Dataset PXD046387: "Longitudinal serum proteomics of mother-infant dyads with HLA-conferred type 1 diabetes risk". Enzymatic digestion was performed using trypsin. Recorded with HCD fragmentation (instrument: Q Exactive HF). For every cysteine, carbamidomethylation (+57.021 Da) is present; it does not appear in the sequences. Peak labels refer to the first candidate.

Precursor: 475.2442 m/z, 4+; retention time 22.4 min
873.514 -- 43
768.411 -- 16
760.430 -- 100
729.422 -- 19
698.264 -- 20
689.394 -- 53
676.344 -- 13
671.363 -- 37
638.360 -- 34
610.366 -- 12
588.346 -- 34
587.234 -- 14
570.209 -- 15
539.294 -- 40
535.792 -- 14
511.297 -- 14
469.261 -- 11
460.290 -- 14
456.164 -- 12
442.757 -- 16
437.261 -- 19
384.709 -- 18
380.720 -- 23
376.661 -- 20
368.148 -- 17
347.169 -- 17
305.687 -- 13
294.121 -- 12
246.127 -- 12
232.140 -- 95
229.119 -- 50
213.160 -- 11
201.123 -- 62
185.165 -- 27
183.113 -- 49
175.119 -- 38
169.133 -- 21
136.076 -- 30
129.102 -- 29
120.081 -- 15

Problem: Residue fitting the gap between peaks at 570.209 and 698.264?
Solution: The gap comes to 128.055. The residue that fits is glutamine (Q), residue mass 128.059.

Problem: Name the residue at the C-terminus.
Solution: Arginine, i.e. R.

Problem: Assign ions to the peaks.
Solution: 175.119 = y1 +R, 232.140 = y2 +G, 347.169 = y3 +D, 588.346 = y5 +LK, 689.394 = y6 +T, 760.430 = y7 +A, 380.720 = y7 2+, 873.514 = y8 +I, 437.261 = y8 2+, 456.164 = b4, 570.209 = b5 +N, 698.264 = b6 +Q, 185.165 = internal VI-CO, 201.123 = internal VE-CO, 213.160 = internal VI, 229.119 = internal VE

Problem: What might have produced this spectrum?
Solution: GTHCNQVEVIATLKDGR
Conf.: 99%
Next best: none

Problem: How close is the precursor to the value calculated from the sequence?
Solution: Against the calculated m/z of 475.2442, the error is +0.1 ppm.

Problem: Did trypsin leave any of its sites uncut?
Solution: Yes: after K14 (1 in all).